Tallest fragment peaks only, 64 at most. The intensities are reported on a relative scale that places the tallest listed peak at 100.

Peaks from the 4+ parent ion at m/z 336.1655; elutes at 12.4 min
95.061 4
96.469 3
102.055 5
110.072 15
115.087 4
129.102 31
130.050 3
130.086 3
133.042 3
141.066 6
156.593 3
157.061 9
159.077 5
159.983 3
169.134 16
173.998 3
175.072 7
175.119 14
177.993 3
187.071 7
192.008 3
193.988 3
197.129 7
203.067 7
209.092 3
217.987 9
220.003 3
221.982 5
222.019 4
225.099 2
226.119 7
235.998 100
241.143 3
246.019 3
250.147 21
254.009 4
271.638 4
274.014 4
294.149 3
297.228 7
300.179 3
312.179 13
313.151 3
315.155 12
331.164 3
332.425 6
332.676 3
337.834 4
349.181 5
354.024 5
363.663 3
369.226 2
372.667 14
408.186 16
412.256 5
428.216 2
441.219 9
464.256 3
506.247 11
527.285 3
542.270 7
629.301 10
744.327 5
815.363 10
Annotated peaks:
y7++: 408.186
imm H: 110.072
y6++: 372.667
y1: 175.119
y2: 312.179
y5++: 315.155
y9++: 506.247
y5: 629.301
y7: 815.363
y3: 441.219
a2: 175.072
y4: 542.270
b2: 203.067
y6: 744.327
imm E: 102.055
y9+++: 337.834
y4++: 271.638
b3-H2O: 313.151
y6-H2O++: 363.663
y2++: 156.593
b3: 331.164
b5: 527.285
b4: 428.216
Peptide matches:
- SDKPVADSTEHR: 99%
PTMs: none; Error: +0.6 ppm; Cleavages seen: 10 of 11; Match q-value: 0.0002; From protein: Small ribosomal subunit protein uS10 (rps-20, A6YNA0); Taxon: Pristionchus pacificus

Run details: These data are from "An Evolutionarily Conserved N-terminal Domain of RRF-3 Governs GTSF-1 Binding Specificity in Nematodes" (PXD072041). The study covers Caenorhabditis briggsae and Pristionchus pacificus. The sample: material: whole animals (gravid adults); genotype: wild type; treatment: IgG control (rabbit IgG); time: adult; extract: immunoprecipitation. The digestion used trypsin. The peptide ions were fragmented by HCD; the mass spectrometer was Q Exactive Plus.